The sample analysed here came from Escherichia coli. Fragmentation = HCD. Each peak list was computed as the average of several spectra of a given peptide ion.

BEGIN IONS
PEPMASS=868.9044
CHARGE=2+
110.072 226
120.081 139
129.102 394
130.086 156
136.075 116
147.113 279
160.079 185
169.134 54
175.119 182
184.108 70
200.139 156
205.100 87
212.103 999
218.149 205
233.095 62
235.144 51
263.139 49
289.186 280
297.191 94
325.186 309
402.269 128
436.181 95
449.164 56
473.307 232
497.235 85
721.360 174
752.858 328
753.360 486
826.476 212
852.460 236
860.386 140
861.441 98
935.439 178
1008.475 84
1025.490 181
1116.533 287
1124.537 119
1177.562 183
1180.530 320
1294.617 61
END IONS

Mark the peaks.
* 147.113 = y1 +K
* 218.149 = y2 +A
* 289.186 = y3 +A
* 402.269 = y4 +L
* 473.307 = y5 +A
* 861.441 = y8 +C(cam)EV
* 1008.475 = y9 +M(ox)
* 1180.530 = y11 +GD
* 752.858 = y14++ +PNI
* 233.095 = b2 +MT
* 129.102 = y1-H2O
* 130.086 = y1-NH3
* 200.139 = y2-H2O
* 1116.533 = y11-CH4SO
* 205.100 = a2
* 860.386 = precursor-NH3++
* 325.186 = PNI internal
* 497.235 = PNIGD internal
* 753.360 = y14++ iso1

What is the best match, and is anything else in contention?
#1 MTPNIGDM(ox)C(cam)EVALAAK | 0.99